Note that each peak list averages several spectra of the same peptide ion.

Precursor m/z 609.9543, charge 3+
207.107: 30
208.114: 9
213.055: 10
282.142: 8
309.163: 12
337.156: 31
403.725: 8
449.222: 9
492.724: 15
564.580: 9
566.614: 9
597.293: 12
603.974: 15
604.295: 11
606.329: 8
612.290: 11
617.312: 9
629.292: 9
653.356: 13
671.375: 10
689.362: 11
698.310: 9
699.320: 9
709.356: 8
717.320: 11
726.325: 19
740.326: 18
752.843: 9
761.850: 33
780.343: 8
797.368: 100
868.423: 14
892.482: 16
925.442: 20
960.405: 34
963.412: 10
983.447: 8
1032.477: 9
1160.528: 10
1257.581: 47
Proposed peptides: {"SFAAGHPSIGYEYC(+57.02)IR": "near certain"}
Order taken from the database: S1-F2, G5-H6, S8-I9, E12-R16
Interpreted peaks: a2 (207.107); a2 isotope (208.114); internal AAGH (337.156); y10++ (629.292); y12-H2O++ (717.320); y12++ (726.325); y5 (740.326); y13-H2O++ (752.843); y13++ (761.850); y14++ (797.368); b9 (868.423); b10 (925.442); y7 (960.405); y9 (1160.528); y10 (1257.581)

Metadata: Material from Zea mays was analysed. Spectra were acquired by CID fragmentation.